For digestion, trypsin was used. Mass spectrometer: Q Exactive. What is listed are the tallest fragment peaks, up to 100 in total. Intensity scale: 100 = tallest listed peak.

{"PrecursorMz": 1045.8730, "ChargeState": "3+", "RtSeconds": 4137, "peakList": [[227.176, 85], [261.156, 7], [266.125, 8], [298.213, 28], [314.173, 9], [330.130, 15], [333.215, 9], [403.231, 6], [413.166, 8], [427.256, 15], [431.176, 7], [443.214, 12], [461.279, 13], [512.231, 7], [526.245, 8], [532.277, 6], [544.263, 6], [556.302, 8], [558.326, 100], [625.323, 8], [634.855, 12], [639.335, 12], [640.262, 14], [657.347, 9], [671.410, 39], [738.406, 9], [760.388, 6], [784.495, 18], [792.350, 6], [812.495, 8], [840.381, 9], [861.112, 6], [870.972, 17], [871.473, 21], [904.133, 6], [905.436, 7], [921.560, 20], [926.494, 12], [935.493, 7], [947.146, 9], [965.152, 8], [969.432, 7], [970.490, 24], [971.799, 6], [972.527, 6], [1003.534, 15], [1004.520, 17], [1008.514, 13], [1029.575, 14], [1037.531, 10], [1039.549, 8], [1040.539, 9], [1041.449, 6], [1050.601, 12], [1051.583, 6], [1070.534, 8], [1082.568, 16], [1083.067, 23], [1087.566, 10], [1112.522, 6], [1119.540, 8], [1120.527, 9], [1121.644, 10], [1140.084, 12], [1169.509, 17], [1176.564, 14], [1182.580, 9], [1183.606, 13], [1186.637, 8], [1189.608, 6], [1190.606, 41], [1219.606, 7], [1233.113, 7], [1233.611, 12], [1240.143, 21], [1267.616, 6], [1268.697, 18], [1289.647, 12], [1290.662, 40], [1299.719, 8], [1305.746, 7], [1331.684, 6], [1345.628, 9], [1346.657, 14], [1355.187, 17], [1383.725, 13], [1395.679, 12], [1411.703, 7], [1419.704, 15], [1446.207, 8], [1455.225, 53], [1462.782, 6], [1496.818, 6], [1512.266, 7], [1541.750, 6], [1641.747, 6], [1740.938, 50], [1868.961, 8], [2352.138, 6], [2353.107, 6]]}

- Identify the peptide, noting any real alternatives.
  IIAEETVTDSAHQPFLDFAEHILPQSVK
P(correct): 99%

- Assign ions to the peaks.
  b2 227.176, internal-HQ 266.125, b3 298.213, internal-IAE 314.173, internal-AEE 330.130, y3 333.215, b4 427.256, internal-AEET 431.176, internal-IAEE 443.214, y4 461.279, b5 556.302, y5 558.326, y11 2+ 634.855, b6-H2O 639.335, b6 657.347, y6 671.410, b7-H2O 738.406, y7 784.495, y15 2+ 870.972, y15 2+ 13C 871.473, y8 921.560, y16-NH3 2+ 926.494, y26 3+ 970.490, y17 2+ 1003.534, y9 1050.601, y19 2+ 1082.568, y19 2+ 13C 1083.067, y10 1121.644, y20 2+ 1140.084, b21 2+ 1176.564, y21 2+ 1190.606, b22 2+ 1233.113, b22 2+ 13C 1233.611, y22 2+ 1240.143, b12 1267.616, y11 1268.697, b23 2+ 1289.647, y23 2+ 1290.662, y24-NH3 2+ 1346.657, y24 2+ 1355.187, y12 1383.725, b13 1395.679, y25 2+ 1419.704, y26-H2O 2+ 1446.207, y26 2+ 1455.225, y13 1496.818, y15 1740.938, b21 2352.138, b21 13C 2353.107
Looks chimeric with: KDEAGQYLVDVILDEAANK (2+, m/z 1046.04): y2 261.156, y4 403.231, y5 532.277, y7 760.388, b7 792.350, b8 905.436, y9 972.527, b9 1004.520, y10 1087.566, b10 1119.540, y11 1186.637, y12 1299.719, b12 1331.684, y13 1462.782